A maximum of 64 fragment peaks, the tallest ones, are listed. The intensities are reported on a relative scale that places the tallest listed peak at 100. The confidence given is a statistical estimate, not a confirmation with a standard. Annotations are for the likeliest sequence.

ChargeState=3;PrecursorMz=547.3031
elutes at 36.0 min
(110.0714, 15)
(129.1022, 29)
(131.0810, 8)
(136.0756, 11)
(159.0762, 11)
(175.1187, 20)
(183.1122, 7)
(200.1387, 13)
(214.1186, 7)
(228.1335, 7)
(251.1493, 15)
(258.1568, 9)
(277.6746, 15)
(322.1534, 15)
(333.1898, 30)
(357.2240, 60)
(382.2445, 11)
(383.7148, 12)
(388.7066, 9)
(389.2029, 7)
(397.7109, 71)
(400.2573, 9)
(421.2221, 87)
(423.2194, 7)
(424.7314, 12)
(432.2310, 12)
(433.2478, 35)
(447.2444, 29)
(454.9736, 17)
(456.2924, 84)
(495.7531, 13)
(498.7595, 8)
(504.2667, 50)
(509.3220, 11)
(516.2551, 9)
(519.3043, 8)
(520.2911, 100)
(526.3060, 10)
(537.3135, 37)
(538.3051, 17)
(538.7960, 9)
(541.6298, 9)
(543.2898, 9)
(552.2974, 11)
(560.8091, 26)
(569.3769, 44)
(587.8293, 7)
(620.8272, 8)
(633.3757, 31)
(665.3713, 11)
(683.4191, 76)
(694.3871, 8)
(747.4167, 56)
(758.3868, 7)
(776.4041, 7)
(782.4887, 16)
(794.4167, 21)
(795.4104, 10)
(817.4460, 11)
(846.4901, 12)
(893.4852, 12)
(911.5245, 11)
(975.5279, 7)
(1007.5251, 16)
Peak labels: y1 +R = 175.1187, y2 +M[+15.9949] = 322.1534, y3 +V = 421.2221, y4 +V = 520.2911, y5 +L = 633.3757, y6 +N = 747.4167, y7 +V = 846.4901, y8 +E = 975.5279, y9(2+) +Q = 552.2974, y10(2+) +H = 620.8272, b2 +TG = 159.0762, b4 +KL = 400.2573, b5 +H = 537.3135, b6 +Q = 665.3713, b6(2+) = 333.1898, b7 +E = 794.4167, b7(2+) = 397.7109, b8 +V = 893.4852, b8(2+) = 447.2444, b9 +N = 1007.5251, b9(2+) = 504.2667, b10(2+) +L = 560.8091, y2-CH4SO = 258.1568, y3-CH4SO = 357.2240, y4-CH4SO = 456.2924, y5-CH4SO = 569.3769, y6-CH4SO = 683.4191, y7-CH4SO = 782.4887, y8-CH4SO = 911.5245, y9-H2O(2+) = 543.2898, b4-H2O = 382.2445, b5-H2O = 519.3043, b7-H2O = 776.4041, b7-H2O(2+) = 388.7066, b9-NH3(2+) = 495.7531, a2 = 131.0810, a5 = 509.3220, prec-NH3(3+) = 541.6298, internal NL-CO = 200.1387, internal VN = 214.1186, internal NL = 228.1335, internal LH = 251.1493, H immonium = 110.0714
Suggested sequence: TGKLHQEVNLVVM[+15.9949]R
Assignment confidence: 99%
Monoisotopic mass: 1638.8876 Da
Order not shown by the fragments: T1-G2, K3-L4

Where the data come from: The sample comes from Homo sapiens. The digest was prepared with trypsin. Precursor fragmentation: HCD.